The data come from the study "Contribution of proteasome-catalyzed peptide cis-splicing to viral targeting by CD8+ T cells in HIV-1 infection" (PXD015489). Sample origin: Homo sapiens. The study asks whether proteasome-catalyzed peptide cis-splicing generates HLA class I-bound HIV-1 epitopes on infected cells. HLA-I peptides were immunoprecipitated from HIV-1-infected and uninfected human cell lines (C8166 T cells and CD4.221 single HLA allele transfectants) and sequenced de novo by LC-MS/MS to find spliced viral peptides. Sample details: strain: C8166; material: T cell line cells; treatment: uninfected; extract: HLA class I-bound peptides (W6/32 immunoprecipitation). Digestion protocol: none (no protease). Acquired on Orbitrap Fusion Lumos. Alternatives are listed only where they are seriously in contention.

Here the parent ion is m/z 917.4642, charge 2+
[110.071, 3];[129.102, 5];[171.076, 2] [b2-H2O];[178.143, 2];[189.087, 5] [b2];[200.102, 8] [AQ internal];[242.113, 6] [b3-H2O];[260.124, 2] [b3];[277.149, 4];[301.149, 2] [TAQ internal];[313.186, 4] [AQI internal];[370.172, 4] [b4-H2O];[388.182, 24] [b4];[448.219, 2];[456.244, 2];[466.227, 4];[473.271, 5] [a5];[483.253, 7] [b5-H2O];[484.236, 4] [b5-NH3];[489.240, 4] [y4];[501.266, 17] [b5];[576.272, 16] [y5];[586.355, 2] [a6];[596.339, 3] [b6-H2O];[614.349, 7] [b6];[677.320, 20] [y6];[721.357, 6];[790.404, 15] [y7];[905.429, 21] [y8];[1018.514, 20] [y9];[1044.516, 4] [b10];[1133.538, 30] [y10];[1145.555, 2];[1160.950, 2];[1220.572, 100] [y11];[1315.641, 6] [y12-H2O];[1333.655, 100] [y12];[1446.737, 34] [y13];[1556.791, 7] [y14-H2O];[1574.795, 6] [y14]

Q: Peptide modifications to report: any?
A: No, none to report.

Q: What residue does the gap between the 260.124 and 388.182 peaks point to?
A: Measured gap 128.058 versus residue mass 128.059: a match to glutamine (Q).

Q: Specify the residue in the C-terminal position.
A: G = glycine.

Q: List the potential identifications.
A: STAQILSDLDLTSQREG
Est. probability: 0.99

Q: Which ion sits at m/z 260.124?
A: Peak at m/z 260.124, assigned b3: the first 3 residues (STA), charge 1+.

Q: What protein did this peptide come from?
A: Plexin-B2 (PLXNB2, O15031), residues 1521 to 1537.